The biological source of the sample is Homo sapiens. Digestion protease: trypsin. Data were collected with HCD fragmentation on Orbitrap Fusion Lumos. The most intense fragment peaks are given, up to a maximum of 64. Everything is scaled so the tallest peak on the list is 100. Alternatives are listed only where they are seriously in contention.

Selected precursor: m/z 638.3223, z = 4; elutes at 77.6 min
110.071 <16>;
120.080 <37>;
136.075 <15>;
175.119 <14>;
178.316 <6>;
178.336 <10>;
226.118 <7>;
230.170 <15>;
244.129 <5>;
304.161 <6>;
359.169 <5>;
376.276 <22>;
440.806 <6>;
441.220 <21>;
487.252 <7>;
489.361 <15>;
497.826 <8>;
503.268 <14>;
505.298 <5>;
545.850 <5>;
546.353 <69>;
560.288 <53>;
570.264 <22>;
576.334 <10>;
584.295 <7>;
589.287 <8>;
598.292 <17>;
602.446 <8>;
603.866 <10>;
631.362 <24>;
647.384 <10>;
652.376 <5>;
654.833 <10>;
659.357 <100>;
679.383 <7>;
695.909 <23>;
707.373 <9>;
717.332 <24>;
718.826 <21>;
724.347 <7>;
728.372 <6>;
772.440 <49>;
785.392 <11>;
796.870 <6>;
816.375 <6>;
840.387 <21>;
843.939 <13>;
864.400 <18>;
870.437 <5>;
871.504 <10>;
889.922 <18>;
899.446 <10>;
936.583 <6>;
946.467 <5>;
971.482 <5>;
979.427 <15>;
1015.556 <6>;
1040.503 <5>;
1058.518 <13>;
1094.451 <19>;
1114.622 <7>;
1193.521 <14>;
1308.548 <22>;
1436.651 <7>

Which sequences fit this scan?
{"SADGVIVSGVK[+229.1629]DVDDFFEHER": "99%"}

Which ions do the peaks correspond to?
175.119: y1, 304.161: y2, 441.220: y3, 570.264: y4, 717.332: y5, 359.169: y5^2, 864.400: y6, 979.427: y7, 1094.451: y8, 1193.521: y9, 1308.548: y10, 679.383: b12^2, 843.939: b15^2, 226.118: int VSG-H2O, 244.129: int VSG, 110.071: H immonium, 120.080: F immonium, 230.170: tag ion

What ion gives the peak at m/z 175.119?
At m/z 175.119: y1, corresponding to the last residue (R), charge 1+.

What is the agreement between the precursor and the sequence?
Since the calculated m/z is 638.3223, the error works out to 0.0 ppm.